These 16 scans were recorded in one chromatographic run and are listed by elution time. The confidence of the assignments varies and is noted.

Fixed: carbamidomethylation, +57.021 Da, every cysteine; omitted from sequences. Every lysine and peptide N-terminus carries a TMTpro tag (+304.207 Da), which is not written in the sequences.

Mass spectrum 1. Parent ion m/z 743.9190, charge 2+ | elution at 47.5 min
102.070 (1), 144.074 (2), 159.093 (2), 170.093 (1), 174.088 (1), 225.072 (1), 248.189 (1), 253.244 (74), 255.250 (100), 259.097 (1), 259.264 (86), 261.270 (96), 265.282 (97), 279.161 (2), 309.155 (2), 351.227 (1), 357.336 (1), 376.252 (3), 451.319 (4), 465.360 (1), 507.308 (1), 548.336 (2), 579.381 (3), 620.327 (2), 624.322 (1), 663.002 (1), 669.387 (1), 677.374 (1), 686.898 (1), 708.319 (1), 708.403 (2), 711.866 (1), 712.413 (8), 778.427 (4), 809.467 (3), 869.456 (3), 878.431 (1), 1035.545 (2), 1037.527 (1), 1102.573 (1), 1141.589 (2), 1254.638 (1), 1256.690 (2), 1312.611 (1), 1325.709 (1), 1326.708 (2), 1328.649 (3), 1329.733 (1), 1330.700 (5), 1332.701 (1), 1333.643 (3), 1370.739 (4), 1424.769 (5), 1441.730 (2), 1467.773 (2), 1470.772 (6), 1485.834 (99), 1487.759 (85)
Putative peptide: ATAETQEK selected as M+1 - weak, 45%
Identified fragments: b1 at 376.252, y1 at 451.319, b3 at 548.336, b4 at 677.374, b5 at 778.427, y4 at 809.467, parent at 1485.834

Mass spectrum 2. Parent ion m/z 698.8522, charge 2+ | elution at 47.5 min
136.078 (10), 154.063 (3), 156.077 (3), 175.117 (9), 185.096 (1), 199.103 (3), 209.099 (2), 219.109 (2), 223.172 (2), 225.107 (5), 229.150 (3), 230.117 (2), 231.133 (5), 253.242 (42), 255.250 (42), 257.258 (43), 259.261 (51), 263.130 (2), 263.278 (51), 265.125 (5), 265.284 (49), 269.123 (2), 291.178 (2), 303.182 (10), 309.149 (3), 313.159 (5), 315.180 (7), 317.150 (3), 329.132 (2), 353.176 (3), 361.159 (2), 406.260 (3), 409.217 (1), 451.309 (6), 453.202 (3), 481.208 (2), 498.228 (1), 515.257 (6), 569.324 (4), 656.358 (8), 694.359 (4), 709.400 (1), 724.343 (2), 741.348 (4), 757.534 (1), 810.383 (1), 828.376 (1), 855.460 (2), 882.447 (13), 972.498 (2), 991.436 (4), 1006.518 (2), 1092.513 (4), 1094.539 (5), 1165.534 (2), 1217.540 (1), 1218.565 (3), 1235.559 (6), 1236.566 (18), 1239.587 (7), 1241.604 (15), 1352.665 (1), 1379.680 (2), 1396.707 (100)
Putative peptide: TYSPEPDQR - moderate, 75%
Identified fragments: imm Y at 136.078, y1 at 175.117, y2 at 303.182, b1 at 406.260, y4-17 at 498.228, y4 at 515.257, b2 at 569.324, b3 at 656.358, y6 at 741.348, y7-18 at 810.383, y7 at 828.376, b5 at 882.447, y8 at 991.436, b7 at 1094.539

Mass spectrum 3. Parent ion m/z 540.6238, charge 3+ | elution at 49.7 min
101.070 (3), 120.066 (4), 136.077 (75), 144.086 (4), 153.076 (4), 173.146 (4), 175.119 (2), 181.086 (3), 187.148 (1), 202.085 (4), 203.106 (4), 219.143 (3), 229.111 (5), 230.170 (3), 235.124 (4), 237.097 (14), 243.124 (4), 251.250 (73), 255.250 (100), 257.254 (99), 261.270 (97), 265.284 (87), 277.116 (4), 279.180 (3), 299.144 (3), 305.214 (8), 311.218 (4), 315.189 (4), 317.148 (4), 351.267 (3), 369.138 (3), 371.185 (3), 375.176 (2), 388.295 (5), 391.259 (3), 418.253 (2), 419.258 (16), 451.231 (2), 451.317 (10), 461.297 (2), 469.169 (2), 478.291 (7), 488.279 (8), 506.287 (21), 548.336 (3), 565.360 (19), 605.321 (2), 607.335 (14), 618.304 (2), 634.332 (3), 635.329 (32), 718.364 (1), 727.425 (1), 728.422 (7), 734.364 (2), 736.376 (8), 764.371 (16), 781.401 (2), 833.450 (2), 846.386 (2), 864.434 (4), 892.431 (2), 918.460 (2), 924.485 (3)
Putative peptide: NSEEQYNK - very strong, 99%
Calculated monoisotopic mass: 1618.8448 Da
Bond coverage: 7 of 7
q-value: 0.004
Order not shown by the fragments: none
Identified fragments: imm Q at 101.070, imm Y at 136.077, cleaved tag at 305.214, a1 at 391.259, b1 at 419.258, y1 at 451.317, a2 at 478.291, b2-18 at 488.279, b2 at 506.287, y2-17 at 548.336, y2 at 565.360, a3 at 607.335, b3-17 at 618.304, b3 at 635.329, y3 at 728.422, a4 at 736.376, b4 at 764.371, a5 at 864.434, b5 at 892.431

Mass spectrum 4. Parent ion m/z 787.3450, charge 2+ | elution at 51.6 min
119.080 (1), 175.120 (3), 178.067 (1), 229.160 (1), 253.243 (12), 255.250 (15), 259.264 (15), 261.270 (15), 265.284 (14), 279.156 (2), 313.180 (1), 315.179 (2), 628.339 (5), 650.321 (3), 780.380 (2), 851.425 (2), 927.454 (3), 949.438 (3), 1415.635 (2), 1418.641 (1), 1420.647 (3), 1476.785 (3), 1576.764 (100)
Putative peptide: VDCTANTNTCN - weak, 60%
Identified fragments: b4 at 780.380, b5 at 851.425

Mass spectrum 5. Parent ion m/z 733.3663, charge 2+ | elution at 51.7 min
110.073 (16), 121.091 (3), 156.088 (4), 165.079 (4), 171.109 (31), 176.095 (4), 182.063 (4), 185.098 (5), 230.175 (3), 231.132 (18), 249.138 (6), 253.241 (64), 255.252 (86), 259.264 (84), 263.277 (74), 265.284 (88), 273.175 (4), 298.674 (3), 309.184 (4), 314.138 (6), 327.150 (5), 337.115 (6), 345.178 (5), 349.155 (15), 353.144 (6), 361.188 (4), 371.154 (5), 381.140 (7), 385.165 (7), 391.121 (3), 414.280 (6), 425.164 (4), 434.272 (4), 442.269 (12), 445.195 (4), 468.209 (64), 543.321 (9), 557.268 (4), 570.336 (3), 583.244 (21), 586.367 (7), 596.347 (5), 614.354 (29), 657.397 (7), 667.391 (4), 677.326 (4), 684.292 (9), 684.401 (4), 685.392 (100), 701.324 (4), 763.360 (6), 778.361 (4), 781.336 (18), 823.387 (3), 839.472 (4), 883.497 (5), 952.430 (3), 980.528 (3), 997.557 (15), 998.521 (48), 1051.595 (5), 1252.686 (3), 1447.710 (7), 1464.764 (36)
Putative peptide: HTAAPTDPT[Dehydrated]DGP - very weak, 20% / HTAAPTDPTD[Dehydrated]GP - very weak, 10%
These differ only in where the modification sits.
Identified fragments, assuming the first: imm H at 110.073, y4-18 at 353.144, y4 at 371.154, a1 at 414.280, b1 at 442.269, y5 at 468.209, b2 at 543.321, y6 at 583.244, a3 at 586.367, b3-18 at 596.347, b3 at 614.354, a4 at 657.397, b4-18 at 667.391, y7 at 684.292, b4 at 685.392, y8 at 781.336, b6 at 883.497, b7-18 at 980.528, b7 at 998.521

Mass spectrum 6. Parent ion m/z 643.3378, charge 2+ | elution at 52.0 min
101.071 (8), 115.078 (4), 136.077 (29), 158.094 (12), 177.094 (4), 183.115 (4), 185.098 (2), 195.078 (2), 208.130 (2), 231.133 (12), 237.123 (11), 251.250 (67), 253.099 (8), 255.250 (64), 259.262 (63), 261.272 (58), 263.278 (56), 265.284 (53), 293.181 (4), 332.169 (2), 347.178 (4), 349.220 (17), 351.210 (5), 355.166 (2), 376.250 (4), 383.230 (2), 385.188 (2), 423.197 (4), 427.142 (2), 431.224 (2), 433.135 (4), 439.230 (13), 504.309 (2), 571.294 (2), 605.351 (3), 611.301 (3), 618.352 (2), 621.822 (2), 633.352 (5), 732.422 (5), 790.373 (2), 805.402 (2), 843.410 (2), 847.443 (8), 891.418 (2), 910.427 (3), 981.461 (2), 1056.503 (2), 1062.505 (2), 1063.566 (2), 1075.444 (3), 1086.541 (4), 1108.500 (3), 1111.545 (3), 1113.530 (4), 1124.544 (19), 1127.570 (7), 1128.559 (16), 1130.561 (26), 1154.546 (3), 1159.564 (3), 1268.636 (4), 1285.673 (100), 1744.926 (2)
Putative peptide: AQEVDTYR - moderate, 65%
Identified fragments: imm Q at 101.071, imm Y at 136.077, y1-17 at 158.094, b1 at 376.250, y3 at 439.230, b2 at 504.309, a3 at 605.351, b3 at 633.352, b4 at 732.422, b5 at 847.443, y7 at 910.427, b7 at 1111.545, parent at 1285.673

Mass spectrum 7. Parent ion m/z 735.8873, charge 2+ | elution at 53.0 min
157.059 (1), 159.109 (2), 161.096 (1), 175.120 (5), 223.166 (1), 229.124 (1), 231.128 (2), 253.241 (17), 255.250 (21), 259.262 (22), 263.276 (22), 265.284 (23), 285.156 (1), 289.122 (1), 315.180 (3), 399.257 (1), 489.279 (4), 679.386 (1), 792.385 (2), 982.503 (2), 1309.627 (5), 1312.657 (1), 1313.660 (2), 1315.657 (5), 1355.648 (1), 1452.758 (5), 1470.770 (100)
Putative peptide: STSVTSDNLSR - moderate, 80%
Identified fragments: y1 at 175.120, y4 at 489.279, y7 at 792.385, b7 at 982.503, parent at 1470.770

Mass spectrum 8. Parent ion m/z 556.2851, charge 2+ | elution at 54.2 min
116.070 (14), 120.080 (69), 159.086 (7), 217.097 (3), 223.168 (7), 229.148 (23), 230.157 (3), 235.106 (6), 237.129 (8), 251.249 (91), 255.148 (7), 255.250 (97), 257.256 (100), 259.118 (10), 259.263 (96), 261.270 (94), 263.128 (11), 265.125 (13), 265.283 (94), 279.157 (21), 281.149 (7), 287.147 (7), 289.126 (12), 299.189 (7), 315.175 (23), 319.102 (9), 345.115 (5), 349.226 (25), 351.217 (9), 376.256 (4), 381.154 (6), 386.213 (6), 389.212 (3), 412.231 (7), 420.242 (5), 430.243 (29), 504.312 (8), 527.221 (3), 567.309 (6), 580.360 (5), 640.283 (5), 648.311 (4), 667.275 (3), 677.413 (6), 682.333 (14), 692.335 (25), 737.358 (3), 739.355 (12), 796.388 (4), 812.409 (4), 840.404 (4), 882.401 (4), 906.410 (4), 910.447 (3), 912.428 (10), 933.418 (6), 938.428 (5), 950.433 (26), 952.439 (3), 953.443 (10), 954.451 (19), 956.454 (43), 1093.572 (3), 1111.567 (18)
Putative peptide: DFDGTPR - moderate, 70%
Identified fragments: imm F at 120.080, y2-17 at 255.148, y4-18 at 412.231, b1 at 420.242, y4 at 430.243, b2 at 567.309, b3 at 682.333, y6 at 692.335, b4 at 739.355, a5 at 812.409, b5 at 840.404, parent at 1111.567

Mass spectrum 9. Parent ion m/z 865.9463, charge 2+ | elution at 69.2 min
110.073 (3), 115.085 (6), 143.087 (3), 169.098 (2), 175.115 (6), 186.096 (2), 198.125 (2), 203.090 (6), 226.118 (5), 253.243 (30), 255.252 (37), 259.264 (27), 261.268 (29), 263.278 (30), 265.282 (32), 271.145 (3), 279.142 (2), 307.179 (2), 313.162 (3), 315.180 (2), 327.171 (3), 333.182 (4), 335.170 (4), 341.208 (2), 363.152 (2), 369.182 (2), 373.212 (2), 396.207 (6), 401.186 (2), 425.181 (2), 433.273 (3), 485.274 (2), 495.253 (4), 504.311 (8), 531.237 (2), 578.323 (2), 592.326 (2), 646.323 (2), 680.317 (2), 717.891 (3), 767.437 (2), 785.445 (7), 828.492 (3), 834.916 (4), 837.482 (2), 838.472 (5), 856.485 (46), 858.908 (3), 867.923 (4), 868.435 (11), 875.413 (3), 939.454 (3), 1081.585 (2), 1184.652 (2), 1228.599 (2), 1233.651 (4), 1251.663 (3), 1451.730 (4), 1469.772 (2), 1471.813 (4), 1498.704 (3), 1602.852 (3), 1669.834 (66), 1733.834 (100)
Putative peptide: QAPPSAPQTSVTEN - strong, 90%
Calculated monoisotopic mass: 1729.8807 Da
Bond coverage: 7 of 13
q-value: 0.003
Order not shown by the fragments: P3-S5, P7-Q8, T9-V11, E13-N14
Identified fragments: y3 at 363.152, b1 at 433.273, b2 at 504.311, y5-18 at 531.237, b5-18 at 767.437, b5 at 785.445, a6 at 828.492, b6-18 at 838.472, b6 at 856.485, y8 at 875.413, b8 at 1081.585, b10-18 at 1251.663, b12 at 1469.772

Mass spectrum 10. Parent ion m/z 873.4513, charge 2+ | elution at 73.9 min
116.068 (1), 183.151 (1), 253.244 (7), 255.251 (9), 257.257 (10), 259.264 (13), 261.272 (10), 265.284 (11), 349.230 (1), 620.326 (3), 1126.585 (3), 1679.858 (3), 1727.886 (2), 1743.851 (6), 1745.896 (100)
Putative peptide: EADPLAASEASQPR - weak, 60%
Identified fragments: b3 at 620.326, y11 at 1126.585, parent at 1745.896

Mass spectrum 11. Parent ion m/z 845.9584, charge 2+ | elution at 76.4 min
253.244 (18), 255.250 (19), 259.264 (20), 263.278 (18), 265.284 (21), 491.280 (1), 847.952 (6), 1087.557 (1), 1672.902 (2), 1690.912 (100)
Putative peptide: GEIGGTEEYK - weak, 60%
Identified fragments: b2 at 491.280, y7 at 1087.557, parent at 1690.912

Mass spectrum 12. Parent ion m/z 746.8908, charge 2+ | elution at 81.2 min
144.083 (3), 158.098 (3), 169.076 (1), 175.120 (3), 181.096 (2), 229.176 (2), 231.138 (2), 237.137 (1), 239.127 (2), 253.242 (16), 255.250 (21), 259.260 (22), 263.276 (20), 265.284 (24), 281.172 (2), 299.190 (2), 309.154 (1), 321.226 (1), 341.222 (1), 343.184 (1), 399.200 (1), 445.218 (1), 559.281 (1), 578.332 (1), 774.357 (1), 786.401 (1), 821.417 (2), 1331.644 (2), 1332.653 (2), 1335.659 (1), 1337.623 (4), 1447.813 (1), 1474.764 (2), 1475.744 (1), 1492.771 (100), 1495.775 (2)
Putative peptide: LCENLPTEGR - strong, 85%
Calculated monoisotopic mass: 1491.7676 Da
Bond coverage: 5 of 9
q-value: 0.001
Order not shown by the fragments: L1-C2, P6-G9
Identified fragments: y1 at 175.120, y5 at 559.281, b2 at 578.332, y7 at 786.401, b4 at 821.417, parent at 1492.771

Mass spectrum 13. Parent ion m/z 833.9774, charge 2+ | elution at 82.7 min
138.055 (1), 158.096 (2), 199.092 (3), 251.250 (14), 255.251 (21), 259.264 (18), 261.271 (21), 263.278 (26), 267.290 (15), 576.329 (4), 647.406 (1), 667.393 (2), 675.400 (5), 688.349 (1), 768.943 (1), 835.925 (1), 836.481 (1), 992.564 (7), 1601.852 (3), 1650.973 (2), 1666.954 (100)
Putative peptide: AEAVPEVSEK - moderate, 75%
Identified fragments: b3 at 576.329, a4 at 647.406, y3 at 667.393, b4 at 675.400, y6 at 992.564, parent at 1666.954

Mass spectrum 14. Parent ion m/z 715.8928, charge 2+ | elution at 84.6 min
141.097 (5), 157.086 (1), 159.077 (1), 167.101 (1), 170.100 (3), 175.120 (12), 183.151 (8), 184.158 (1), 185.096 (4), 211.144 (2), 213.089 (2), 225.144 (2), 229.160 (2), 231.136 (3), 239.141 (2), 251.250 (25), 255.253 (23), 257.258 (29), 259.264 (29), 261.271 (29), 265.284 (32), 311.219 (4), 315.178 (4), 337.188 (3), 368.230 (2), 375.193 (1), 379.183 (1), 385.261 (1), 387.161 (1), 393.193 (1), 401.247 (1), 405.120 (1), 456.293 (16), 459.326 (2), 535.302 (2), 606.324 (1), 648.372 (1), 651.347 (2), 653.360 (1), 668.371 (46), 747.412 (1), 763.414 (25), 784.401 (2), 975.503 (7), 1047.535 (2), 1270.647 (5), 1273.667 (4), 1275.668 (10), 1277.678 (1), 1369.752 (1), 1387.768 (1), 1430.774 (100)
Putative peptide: TELDPDAPIR - very strong, 99%
Calculated monoisotopic mass: 1429.7737 Da
Bond coverage: 5 of 9
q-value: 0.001
Order not shown by the fragments: T1-E2, L3-D4, P5-D6, P8-I9
Identified fragments: y1 at 175.120, y3-17 at 368.230, y3 at 385.261, y4 at 456.293, b2 at 535.302, y6-17 at 651.347, y6 at 668.371, b4 at 763.414, b6 at 975.503, parent at 1430.774

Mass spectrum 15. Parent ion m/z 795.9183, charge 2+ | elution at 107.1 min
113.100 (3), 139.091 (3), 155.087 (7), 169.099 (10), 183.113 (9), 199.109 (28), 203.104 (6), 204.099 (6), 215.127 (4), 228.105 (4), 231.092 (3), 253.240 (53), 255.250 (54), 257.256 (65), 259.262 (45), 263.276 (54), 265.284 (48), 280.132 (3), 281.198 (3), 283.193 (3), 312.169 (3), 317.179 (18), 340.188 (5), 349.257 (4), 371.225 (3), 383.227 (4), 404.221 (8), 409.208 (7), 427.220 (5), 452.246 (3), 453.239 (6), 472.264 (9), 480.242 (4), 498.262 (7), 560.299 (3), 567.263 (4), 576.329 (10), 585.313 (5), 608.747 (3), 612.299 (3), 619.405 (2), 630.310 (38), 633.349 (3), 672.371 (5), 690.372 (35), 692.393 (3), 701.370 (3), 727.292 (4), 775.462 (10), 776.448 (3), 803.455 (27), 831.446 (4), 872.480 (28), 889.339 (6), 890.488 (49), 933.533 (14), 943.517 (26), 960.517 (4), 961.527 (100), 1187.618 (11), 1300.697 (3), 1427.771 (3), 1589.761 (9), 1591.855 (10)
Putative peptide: VGDGGLSAPEISAN - very strong, 99%
Calculated monoisotopic mass: 1589.8222 Da
Bond coverage: 9 of 13
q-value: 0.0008
Order not shown by the fragments: V1-D3, P9-E10, A13-N14
Identified fragments: y2 at 204.099, internal PEI at 340.188, internal PEIS at 427.220, b3 at 576.329, y6-18 at 612.299, y6 at 630.310, b4 at 633.349, b5-18 at 672.371, b5 at 690.372, a6 at 775.462, b6 at 803.455, b7-18 at 872.480, b7 at 890.488, a8 at 933.533, b8-18 at 943.517, b8 at 961.527, b10 at 1187.618, b11 at 1300.697

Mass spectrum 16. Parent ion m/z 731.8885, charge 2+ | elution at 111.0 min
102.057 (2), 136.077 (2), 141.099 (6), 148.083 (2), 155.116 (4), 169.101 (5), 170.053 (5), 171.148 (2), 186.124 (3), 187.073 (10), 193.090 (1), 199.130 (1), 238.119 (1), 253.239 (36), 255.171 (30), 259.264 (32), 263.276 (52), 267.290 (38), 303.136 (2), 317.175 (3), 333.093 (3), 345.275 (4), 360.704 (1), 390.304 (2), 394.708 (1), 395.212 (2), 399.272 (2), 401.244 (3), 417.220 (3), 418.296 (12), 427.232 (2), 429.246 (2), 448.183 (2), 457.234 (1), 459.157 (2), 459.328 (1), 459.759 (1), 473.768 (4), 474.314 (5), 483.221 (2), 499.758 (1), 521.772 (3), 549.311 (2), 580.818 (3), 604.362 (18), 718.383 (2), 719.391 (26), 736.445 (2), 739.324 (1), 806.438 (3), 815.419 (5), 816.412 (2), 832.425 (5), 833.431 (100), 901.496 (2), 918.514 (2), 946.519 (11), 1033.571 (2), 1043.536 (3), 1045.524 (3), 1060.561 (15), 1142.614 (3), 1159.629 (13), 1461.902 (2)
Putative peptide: LGEDNINVVEG - very strong, 99%
Calculated monoisotopic mass: 1461.7636 Da
Bond coverage: 7 of 10
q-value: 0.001
Order not shown by the fragments: G2-E3, V9-G11
Identified fragments: y2-18 at 187.073, a1 at 390.304, b1 at 418.296, b3 at 604.362, b4 at 719.391, b5-18 at 815.419, b5-17 at 816.412, b5 at 833.431, b6 at 946.519, b7-17 at 1043.536, b7 at 1060.561, b8-17 at 1142.614, b8 at 1159.629

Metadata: This one is from Cricetulus griseus. Proteins were digested with trypsin. Measurements were performed with timsTOF Pro as the instrument.